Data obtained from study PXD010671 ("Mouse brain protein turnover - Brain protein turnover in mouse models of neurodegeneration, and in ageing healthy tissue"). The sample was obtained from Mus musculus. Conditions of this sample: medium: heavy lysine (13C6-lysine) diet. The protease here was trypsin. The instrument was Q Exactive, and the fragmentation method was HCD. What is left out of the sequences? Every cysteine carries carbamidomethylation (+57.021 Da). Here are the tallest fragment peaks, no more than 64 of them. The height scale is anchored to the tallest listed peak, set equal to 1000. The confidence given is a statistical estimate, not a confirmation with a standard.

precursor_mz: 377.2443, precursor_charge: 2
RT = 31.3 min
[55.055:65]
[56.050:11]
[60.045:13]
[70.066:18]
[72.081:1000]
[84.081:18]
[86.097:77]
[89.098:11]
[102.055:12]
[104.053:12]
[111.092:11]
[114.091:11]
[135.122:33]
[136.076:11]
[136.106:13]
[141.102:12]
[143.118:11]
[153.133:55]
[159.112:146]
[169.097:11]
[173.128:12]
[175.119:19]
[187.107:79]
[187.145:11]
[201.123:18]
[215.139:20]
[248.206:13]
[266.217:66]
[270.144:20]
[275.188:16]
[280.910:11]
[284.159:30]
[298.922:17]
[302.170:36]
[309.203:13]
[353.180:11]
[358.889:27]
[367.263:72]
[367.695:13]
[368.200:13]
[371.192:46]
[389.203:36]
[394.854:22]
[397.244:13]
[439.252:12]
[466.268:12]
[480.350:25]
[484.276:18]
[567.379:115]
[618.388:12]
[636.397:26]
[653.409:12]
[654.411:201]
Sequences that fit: {"VSSLTLK[Label:13C(6)]": 0.99}
PTMs: a heavy SILAC label on K7; Mass error: +0.2 ppm; Intensity explained: 81%; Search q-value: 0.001; Protein: Neural cell adhesion molecule 1 (Ncam1, P13595); Residues: 368-374; Organism: Mus musculus; Measured neutral mass: 752.474 Da
Ions assigned:
imm(V): 72.08
y6+: 654.41
a2+: 159.11
y5+: 567.38
b2+: 187.11
imm(L/I): 86.10
y3+: 367.26
y2+: 266.22
y1+: 153.13
int. SLT: 302.17
int. SSLT: 389.20
y1-H2O+: 135.12
int. SLT-H2O: 284.16
y6-H2O+: 636.40
y4+: 480.35
int. LT: 215.14
int. SL: 201.12
y5-H2O++: 275.19
y1-NH3+: 136.11
imm(S): 60.05
y2-H2O+: 248.21
int. SL-CO: 173.13
int. LT-CO: 187.15
b2-H2O+: 169.10